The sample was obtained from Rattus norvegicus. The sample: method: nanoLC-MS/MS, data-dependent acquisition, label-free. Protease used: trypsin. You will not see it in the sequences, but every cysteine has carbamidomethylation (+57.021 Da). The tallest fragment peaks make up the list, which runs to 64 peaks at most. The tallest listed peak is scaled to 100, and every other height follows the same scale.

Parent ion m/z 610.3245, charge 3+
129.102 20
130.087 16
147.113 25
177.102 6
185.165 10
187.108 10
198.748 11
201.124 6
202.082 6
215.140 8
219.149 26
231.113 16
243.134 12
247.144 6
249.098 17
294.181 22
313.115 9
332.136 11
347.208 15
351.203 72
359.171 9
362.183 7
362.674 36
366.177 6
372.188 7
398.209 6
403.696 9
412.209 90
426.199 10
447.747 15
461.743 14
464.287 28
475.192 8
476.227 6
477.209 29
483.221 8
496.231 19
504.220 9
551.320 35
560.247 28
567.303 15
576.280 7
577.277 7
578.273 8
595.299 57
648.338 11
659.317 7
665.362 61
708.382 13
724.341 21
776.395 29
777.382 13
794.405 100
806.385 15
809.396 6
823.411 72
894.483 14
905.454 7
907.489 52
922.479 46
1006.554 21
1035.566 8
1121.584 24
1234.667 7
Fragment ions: none
Proposed peptide: unknown
Precursor neutral mass: 1827.952 Da